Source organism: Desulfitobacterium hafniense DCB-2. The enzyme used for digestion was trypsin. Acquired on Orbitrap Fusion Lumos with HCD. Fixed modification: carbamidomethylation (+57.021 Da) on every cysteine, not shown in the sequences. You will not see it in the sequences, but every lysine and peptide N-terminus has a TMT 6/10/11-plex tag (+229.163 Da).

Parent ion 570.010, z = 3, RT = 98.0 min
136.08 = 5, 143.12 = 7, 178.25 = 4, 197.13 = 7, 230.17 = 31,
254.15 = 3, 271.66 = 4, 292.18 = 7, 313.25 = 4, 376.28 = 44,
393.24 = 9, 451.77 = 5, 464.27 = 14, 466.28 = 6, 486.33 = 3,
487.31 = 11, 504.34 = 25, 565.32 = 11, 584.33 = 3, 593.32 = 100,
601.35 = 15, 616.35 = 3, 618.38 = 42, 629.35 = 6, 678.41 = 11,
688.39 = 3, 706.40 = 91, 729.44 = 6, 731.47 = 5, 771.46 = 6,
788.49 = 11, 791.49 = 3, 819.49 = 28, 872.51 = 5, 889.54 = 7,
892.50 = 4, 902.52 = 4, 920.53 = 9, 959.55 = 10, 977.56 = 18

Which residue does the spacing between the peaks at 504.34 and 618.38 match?
The step is 114.04; asparagine (N) has residue mass 114.04 and matches it.

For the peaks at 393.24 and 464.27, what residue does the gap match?
The gap comes to 71.03. The residue that fits is alanine (A), residue mass 71.04.

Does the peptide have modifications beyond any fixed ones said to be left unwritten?
Negative.

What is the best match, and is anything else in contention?
1. YAEILTGLNQK - 99%

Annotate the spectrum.
376.28 y1, 504.34 y2, 618.38 y3, 731.47 y4, 788.49 y5, 889.54 y6, 393.24 b1, 464.27 b2, 593.32 b3, 706.40 b4, 819.49 b5, 920.53 b6, 977.56 b7, 486.33 y2-H2O, 487.31 y2-NH3, 601.35 y3-NH3, 771.46 y5-NH3, 872.51 y6-NH3, 688.39 b4-H2O, 902.52 b6-H2O, 959.55 b7-H2O, 565.32 a3, 678.41 a4, 791.49 a5, 136.08 imm(Y), 230.17 cleaved tag

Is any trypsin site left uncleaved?
None were missed.

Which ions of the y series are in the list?
y1, y2, y3, y4, y5 and y6.

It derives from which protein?
DNA mismatch repair protein MutS domain protein (Dhaf_3595, B8FQS5), residues 83 to 93.